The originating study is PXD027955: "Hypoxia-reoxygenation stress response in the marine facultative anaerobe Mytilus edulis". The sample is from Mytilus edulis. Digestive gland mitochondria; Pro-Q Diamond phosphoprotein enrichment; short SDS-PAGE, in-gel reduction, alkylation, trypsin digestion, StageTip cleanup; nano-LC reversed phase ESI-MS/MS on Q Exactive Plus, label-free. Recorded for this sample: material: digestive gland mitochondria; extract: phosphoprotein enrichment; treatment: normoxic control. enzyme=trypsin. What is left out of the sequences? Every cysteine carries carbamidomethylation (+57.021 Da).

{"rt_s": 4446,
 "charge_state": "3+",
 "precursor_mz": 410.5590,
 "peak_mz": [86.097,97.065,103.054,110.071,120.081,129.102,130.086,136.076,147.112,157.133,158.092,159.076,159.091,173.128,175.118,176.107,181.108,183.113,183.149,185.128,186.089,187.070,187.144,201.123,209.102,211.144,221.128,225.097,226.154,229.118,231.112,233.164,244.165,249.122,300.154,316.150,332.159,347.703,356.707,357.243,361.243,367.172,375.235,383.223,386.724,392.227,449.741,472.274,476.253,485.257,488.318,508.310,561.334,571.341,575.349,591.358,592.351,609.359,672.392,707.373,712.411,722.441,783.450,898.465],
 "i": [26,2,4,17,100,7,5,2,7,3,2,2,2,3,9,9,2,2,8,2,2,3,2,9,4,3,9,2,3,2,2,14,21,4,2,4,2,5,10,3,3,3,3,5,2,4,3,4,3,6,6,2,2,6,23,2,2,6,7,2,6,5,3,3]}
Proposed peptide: FLADAHSLSLR - high, 99%
Calculated monoisotopic mass: 1228.6564 Da; Precursor mass error: -1.0 ppm; Cleavages seen: 8 of 10; Precursor neutral mass: 1228.655 Da
Labelled peaks:
mz,ion
86.097,imm L/I
110.071,imm H
120.081,imm F
157.133,int. LA-CO
158.092,y(1)-NH3
159.076,int. AD-CO
173.128,int. SL-CO
175.118,y(1)
181.108,int. AH-CO
183.113,int. SL-H2O
185.128,int. LA
187.070,int. AD
201.123,int. SL
209.102,int. AH
225.097,int. HS
233.164,a(2)
300.154,int. LAD
347.703,y(6)-H2O++
356.707,y(6)++
375.235,y(3)
383.223,y(7)-H2O++
392.227,y(7)++
449.741,y(8)++
476.253,y(9)-H2O++
485.257,y(9)++
488.318,y(4)
575.349,y(5)
712.411,y(6)
783.450,y(7)
898.465,y(8)